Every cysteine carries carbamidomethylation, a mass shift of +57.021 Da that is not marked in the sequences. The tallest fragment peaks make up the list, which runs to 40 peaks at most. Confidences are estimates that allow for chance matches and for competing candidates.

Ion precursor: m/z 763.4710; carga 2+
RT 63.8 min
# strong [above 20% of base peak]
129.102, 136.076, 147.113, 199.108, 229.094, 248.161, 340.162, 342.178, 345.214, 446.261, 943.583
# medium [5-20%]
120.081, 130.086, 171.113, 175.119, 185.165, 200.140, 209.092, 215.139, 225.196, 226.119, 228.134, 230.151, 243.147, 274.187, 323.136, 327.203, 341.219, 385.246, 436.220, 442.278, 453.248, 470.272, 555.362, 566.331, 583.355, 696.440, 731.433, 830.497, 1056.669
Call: KNNLILVTAITPTK
Confidence: 99%
Lower-ranked matches: none in contention
Elemental formula: C69H124N18O20
Mass error: +2.3 ppm
Explained intensity: 85%
Backbone bonds with an ion: 9 of 13
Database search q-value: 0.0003
Source protein: Formate--tetrahydrofolate ligase (fhs, Q73RR6)
Neutral mass: 1524.927 Da
Marked peaks: 129.102 y1-H2O | 130.086 y1-NH3 | 147.113 y1 | 171.113 TP-CO internal | 199.108 TP internal | 200.140 NL-CO internal | 215.139 IT internal | 226.119 b2-NH3 | 228.134 NL internal | 229.094 NN internal | 230.151 y2-H2O | 243.147 b2 | 248.161 y2 | 327.203 y3-H2O | 340.162 b3-NH3 | 341.219 NLI internal | 342.178 NNL internal | 345.214 y3 | 385.246 LVTA internal | 442.278 a4 | 446.261 y4 | 453.248 b4-NH3 | 470.272 b4 | 555.362 a5 | 566.331 b5-NH3 | 583.355 b5 | 696.440 b6 | 731.433 y7 | 830.497 y8 | 943.583 y9 | 1056.669 y10

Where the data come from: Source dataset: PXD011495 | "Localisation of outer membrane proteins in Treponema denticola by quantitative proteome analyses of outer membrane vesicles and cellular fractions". Taxonomy: Treponema denticola ATCC 35405. Recorded for this sample: strain: ATCC 35405. The peptides come from proteins digested with trypsin. MS/MS on Q Exactive, fragmentation by HCD.